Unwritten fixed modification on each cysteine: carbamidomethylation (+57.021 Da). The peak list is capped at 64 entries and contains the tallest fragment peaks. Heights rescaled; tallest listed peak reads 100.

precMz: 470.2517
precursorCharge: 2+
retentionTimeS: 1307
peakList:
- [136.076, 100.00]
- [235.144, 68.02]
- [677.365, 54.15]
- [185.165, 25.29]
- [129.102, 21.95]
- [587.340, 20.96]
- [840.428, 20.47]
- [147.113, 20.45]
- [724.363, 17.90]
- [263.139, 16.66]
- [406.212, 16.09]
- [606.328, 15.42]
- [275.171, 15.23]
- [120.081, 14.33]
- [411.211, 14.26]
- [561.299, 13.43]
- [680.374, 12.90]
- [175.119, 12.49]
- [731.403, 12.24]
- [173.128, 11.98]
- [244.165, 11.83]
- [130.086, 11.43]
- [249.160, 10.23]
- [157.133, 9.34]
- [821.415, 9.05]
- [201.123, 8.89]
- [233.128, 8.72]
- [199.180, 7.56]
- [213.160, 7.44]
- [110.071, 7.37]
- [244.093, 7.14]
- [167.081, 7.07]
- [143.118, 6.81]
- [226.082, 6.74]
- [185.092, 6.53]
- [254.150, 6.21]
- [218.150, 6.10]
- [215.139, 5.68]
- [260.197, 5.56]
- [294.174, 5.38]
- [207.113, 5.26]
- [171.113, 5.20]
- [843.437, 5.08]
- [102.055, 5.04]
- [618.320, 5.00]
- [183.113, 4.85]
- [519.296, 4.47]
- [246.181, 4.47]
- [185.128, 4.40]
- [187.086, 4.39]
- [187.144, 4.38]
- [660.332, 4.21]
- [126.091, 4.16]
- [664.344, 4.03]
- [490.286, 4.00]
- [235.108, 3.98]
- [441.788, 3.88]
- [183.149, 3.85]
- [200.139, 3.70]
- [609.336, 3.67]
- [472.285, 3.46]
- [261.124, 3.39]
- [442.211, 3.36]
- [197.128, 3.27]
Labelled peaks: y1 = 147.11, y2 = 218.15, y3 = 275.17, y4 = 406.21, y5 = 519.30, y6 = 606.33, y7 = 677.37, y8 = 840.43, b2 = 263.14, y1-H2O = 129.10, y1-NH3 = 130.09, y2-H2O = 200.14, y2-NH3 = 201.12, y7-NH3 = 660.33, a2 = 235.14, YA-CO internal = 207.11, YA internal = 235.11, imm. Y = 136.08
Putative peptide: VYASIMGAK [very high, 99%]
Modified residues: none
Calculated monoisotopic mass: 938.4895 Da
Share of listed intensity explained: 52%
Backbone bonds with an ion: 8 of 8
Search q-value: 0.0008
Order not shown by the fragments: none

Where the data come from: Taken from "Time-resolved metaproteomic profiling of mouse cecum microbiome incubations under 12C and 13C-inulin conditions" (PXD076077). The protease used was trypsin. Measured on Orbitrap Fusion (HCD).